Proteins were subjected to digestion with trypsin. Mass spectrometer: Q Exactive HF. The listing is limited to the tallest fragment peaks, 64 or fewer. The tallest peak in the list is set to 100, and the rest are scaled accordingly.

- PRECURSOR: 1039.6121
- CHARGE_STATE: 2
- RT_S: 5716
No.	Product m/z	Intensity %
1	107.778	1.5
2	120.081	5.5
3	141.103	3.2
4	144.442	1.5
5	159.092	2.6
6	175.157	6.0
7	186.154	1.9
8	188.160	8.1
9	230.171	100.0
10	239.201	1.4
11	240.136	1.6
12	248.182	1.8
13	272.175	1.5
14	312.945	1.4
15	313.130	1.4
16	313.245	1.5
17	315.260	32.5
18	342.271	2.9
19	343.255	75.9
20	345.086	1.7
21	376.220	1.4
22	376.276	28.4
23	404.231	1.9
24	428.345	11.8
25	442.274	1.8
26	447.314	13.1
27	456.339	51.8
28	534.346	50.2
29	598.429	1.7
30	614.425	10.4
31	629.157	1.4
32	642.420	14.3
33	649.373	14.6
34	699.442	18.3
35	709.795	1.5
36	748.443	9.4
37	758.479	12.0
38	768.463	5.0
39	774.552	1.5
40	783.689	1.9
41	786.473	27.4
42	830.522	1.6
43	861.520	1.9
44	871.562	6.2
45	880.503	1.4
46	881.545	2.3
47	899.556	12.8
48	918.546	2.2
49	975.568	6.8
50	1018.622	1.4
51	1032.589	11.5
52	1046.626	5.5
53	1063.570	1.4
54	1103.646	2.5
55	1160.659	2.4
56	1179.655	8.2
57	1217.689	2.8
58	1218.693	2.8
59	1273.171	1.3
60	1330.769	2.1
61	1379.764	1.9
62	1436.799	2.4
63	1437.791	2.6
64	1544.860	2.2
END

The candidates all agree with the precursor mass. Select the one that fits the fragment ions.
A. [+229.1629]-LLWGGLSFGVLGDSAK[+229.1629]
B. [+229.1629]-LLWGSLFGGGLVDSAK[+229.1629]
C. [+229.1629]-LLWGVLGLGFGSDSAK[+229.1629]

(B)

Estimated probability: 0.99
Peak annotations:
immonium F	120.081
immonium W	159.092
whole tag	230.171
a_1+	315.260
b_1+	343.255
y_1+	376.276
a_2+	428.345
y_2+	447.314
b_2+	456.339
y_3+	534.346
a_3+	614.425
b_3+	642.420
y_4+	649.373
b_4+	699.442
y_5+	748.443
a_5+	758.479
b_5-H2O+	768.463
b_5+	786.473
y_6+	861.520
a_6+	871.562
b_6-H2O+	881.545
b_6+	899.556
y_7+	918.546
y_8+	975.568
y_9+	1032.589
b_7+	1046.626
b_8+	1103.646
b_9+	1160.659
y_10+	1179.655
b_10+	1217.689
b_10+ isotope	1218.693
b_11+	1330.769
y_12+	1379.764
y_13+	1436.799
y_13+ isotope	1437.791
b_13+	1544.860